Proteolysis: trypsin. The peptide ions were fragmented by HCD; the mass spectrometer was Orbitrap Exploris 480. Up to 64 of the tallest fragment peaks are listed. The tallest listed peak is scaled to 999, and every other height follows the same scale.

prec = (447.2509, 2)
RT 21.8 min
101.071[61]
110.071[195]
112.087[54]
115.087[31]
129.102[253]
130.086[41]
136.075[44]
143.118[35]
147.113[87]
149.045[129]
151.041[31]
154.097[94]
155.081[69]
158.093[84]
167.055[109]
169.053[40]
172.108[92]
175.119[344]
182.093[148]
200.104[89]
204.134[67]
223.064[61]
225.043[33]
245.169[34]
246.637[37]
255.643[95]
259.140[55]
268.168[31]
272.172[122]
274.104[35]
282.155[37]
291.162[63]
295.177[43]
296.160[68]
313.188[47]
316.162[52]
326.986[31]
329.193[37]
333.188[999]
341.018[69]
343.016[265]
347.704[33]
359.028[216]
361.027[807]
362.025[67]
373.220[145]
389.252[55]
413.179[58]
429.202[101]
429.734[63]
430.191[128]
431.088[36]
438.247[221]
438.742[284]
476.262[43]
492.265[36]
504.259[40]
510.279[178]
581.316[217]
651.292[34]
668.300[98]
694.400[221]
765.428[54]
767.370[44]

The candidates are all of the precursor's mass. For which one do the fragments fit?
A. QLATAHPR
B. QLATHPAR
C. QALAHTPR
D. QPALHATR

C. Matches (b and y ions) = 6 for A, 5 for B, 11 for C and 2 for D.

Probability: 0.99
Annotated peaks:
175.12	y1
438.74	precursor-NH3++
694.40	y6
438.25	precursor-H2O++
581.32	y5
110.07	immonium H
510.28	y4
182.09	b2-H2O
373.22	y3
272.17	y2
255.64	y4++
172.11	a2
200.10	b2
158.09	y1-NH3
296.16	b3-NH3
291.16	y5++
101.07	a1
112.09	immonium R-NH3
313.19	b3
295.18	b3-H2O
504.26	b5-NH3
282.16	y5-H2O++
246.64	y4-H2O++
492.27	y4-H2O
347.70	y6++